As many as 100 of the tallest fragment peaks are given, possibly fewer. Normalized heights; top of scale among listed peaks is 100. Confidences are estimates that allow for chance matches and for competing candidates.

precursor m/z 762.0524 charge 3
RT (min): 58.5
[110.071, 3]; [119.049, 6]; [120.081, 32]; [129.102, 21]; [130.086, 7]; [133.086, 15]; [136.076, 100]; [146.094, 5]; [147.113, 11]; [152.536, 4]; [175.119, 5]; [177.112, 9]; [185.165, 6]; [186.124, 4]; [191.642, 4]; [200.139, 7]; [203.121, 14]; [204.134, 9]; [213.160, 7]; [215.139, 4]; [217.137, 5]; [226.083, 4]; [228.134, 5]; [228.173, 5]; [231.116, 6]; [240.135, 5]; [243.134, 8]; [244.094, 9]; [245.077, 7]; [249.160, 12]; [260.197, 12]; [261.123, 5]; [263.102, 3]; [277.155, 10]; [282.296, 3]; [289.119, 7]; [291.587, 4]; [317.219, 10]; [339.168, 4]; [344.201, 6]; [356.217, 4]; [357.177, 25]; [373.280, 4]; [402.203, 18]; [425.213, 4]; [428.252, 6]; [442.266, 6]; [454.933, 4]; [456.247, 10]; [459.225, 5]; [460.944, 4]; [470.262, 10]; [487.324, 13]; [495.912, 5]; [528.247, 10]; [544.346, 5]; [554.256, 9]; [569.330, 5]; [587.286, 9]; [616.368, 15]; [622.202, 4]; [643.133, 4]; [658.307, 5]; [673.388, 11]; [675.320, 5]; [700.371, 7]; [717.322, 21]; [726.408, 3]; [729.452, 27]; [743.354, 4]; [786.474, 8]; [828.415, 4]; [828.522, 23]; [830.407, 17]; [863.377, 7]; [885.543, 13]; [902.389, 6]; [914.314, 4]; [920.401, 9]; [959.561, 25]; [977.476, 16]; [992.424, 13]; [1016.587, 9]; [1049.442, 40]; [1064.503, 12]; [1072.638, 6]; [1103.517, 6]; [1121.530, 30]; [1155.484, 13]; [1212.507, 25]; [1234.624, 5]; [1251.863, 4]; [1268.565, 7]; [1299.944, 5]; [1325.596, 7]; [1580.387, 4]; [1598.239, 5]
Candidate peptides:
1. K[Carbamidomethyl]LEDDFDEYIMVIENIIK 40%
2. [Carbamidomethyl]-KLEDDFDEYIMVIENIIK 25%
3. KLE[Carbamidomethyl]DDFDEYIMVIENIIK 15%
4. other 20%
The fragments leave the site open.
Protein: Complement C3 (C3, Q2UVX4)
Identified fragments for the leading candidate:
m/z 120.081: imm(F)
m/z 129.102: y1-H2O
m/z 130.086: y1-NH3
m/z 136.076: imm(Y)
m/z 147.113: y1
m/z 260.197: y2
m/z 339.168: internal-IEN-H2O
m/z 344.201: internal-IMV
m/z 357.177: internal-IEN
m/z 373.280: y3
m/z 428.252: b3
m/z 456.247: internal-VIEN
m/z 470.262: internal-IENI
m/z 487.324: y4
m/z 616.368: y5
m/z 658.307: b5
m/z 729.452: y6
m/z 828.522: y7
m/z 902.389: b7-H2O
m/z 920.401: b7
m/z 959.561: y8
m/z 1049.442: b8
m/z 1072.638: y9
m/z 1212.507: b9
m/z 1325.596: b10

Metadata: The sample was obtained from Homo sapiens. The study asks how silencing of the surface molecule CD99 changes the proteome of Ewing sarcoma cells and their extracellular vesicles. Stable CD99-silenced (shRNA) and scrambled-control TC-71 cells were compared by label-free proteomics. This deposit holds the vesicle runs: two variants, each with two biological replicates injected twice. Conditions of this sample: strain: TC-71; material: extracellular vesicles from cell culture medium; health: Ewing sarcoma; medium: IMDM with 10% vesicle-depleted fetal bovine serum; time: 24 h conditioning; extract: RIPA lysate, tryptic digest. Protease used: trypsin. MS used: Q Exactive.